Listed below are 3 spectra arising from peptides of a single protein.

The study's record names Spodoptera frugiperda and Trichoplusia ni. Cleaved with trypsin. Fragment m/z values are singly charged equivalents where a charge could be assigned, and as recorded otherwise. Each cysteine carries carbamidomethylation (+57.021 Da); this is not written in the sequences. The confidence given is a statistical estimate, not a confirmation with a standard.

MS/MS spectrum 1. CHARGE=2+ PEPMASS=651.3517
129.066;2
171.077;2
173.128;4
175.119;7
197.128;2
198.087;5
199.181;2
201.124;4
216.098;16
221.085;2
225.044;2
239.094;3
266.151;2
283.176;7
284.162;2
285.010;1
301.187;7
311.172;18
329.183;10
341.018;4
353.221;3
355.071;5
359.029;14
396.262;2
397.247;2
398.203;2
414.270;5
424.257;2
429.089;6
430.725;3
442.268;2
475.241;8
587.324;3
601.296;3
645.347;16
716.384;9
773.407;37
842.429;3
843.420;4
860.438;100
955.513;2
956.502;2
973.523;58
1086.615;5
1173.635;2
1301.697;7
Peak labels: 175.119 [y1], 475.241 [y3], 645.347 [y5], 716.384 [y6], 773.407 [y7], 860.438 [y8], 430.725 [y8^2], 973.523 [y9], 1086.615 [y10], 1173.635 [y11], 587.324 [y11^2], 129.066 [b2], 216.098 [b3], 329.183 [b4], 442.268 [b5], 842.429 [y8-H2O], 955.513 [y9-H2O], 956.502 [y9-NH3], 198.087 [b3-H2O], 311.172 [b4-H2O], 424.257 [b5-H2O], 301.187 [a4], 414.270 [a5], 1301.697 [parent], 173.128 [int(SL-CO)], 201.124 [int(SL)]
Candidate sequences:
1. GASLLSGAGIYHR (99%)

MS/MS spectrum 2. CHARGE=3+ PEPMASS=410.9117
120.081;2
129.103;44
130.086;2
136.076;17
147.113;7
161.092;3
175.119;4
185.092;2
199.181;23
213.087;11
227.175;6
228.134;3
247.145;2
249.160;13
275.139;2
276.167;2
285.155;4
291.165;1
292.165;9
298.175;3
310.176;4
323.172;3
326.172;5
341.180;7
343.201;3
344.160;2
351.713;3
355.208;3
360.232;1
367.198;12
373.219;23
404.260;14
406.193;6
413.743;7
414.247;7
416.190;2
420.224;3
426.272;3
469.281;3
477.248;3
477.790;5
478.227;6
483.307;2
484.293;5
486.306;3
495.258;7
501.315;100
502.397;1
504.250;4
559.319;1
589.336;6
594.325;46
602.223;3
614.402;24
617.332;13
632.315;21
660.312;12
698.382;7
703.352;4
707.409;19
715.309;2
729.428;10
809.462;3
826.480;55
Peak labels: 147.113 [y1], 404.260 [y3], 501.315 [y4], 614.402 [y5], 729.428 [y6], 826.480 [y7], 413.743 [y7^2], 276.167 [y7^3], 477.790 [y8^2], 559.319 [y9^2], 373.219 [y9^3], 617.332 [b5], 129.103 [y1-H2O], 130.086 [y1-NH3], 483.307 [y4-H2O], 469.281 [y8-NH3^2], 484.293 [b4-H2O], 809.462 [b7-H2O], 249.160 [a2], 589.336 [a5], 185.092 [int(PD-CO)], 213.087 [int(PD)], 292.165 [int(YK)], 326.172 [int(PDI)], 341.180 [int(KPD)], 355.208 [int(PTR)], 136.076 [immonium Y], 414.247 [y7^2 iso1]
Candidate sequences:
1. LYKPDIPTRK (99%)

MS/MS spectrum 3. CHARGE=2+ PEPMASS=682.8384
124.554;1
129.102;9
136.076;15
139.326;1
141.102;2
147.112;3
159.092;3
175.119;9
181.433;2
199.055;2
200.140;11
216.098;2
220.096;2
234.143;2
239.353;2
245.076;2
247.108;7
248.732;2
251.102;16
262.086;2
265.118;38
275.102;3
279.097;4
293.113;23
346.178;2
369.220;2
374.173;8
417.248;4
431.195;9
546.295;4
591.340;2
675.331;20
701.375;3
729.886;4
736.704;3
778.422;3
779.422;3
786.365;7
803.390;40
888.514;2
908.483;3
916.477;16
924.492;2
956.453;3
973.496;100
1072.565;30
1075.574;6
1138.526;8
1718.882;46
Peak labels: 175.119 [y1], 417.248 [y3], 546.295 [y4], 675.331 [y5], 803.390 [y6], 916.477 [y7], 973.496 [y8], 1072.565 [y9], 293.113 [b2], 786.365 [y6-NH3], 275.102 [b2-H2O], 374.173 [b3-H2O], 431.195 [b4-H2O], 265.118 [a2], 136.076 [immonium Y]
Candidate sequences:
1. EYVGLQEELER (99%)

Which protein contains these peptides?
Uncharacterized protein LOC113498483 isoform X1 (LOC113498483, A0A7E5W108, Trichoplusia ni).

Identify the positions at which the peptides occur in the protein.
EYVGLQEELER (134-144), LYKPDIPTRK (563-572), GASLLSGAGIYHR (620-632).

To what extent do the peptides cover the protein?
Sequence coverage is 5% (34 of 677 residues).